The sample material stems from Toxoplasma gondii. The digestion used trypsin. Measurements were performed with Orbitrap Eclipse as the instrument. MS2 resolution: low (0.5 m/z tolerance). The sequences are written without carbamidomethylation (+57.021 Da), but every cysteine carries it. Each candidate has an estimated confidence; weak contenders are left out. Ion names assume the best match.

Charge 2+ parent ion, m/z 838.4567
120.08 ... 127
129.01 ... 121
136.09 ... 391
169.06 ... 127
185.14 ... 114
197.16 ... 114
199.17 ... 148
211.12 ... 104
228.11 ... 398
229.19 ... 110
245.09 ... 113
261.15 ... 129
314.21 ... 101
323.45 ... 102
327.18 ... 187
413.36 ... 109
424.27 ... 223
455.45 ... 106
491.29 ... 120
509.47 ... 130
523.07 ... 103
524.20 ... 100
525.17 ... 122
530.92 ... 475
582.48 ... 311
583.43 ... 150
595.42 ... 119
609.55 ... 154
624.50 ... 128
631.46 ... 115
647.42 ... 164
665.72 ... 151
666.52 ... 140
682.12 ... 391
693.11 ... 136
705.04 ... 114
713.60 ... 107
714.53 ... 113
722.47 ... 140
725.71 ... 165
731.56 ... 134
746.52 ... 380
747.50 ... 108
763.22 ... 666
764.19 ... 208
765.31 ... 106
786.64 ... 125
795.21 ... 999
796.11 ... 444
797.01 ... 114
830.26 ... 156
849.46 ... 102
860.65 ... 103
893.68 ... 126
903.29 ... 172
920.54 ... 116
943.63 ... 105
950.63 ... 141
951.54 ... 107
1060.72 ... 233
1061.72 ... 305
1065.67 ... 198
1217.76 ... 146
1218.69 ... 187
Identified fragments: imm F = 120.08 | a2 = 199.17 | b3 = 314.21 | y4-H2O = 455.45 | y6 = 647.42 | y13^2+ = 682.12 | y14^2+ = 725.71 | y7 = 746.52 | y7 isotope = 747.50 | y8 = 893.68 | y9 = 950.63 | y9 isotope = 951.54 | y10 = 1065.67
Ranked matches:
1. LLSPSLDGFVSSANLR [90%]
PTMs: none; Formula: C74H122N20O24; Calculated monoisotopic mass: 1674.8941 Da; Explained intensity: 19%; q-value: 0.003; From protein: Mrna cleavage factor family protein, putative (TGME49_221190, S8GTR1); Position in protein: 344-359